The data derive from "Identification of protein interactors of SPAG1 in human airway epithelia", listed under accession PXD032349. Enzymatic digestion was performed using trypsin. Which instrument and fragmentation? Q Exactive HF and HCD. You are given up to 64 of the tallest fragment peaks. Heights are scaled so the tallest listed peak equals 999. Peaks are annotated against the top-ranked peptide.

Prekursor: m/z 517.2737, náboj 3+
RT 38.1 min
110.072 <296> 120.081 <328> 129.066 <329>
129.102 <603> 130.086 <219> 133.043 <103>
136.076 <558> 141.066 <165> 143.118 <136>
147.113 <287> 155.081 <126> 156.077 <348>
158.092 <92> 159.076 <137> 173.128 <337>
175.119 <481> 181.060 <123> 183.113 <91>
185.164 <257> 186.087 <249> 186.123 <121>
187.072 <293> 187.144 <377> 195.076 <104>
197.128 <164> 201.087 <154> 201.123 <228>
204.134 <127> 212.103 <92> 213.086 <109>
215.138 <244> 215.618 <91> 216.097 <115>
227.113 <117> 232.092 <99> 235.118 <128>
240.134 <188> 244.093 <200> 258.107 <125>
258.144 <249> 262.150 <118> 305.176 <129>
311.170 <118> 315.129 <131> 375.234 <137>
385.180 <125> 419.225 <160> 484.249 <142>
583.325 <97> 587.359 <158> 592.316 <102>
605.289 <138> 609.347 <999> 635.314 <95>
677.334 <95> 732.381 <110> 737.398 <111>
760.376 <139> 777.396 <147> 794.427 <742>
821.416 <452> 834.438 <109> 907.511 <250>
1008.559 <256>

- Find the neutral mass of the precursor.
  Take the m/z, subtract 1.00728, multiply what remains by 3, and you get 1548.799 Da.

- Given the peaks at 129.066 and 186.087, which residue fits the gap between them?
  That is a gap of 57.021, so it matches glycine (G) (residue mass 57.021).

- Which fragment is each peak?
  609.347: y5+, 794.427: y7+, 175.119: y1+, 129.066: b2+, 110.072: Imm-H, 1008.559: y9+, 907.511: y8+, 186.087: b3+, 258.144: internal GVT, 244.093: internal GGE, 240.134: internal GVT-H2O, 777.396: y7-NH3+, 375.234: y3+, 315.129: b4+, 305.176: y5++, 258.107: internal GEA, 262.150: y2+, 737.398: y6+, 592.316: y5-NH3+, 158.092: a3+

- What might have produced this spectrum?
  AGGEAGVTLGQPHLSR
How sure: almost certain

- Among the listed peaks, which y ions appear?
  y1, y2, y3, y5, y6, y7, y8 and y9.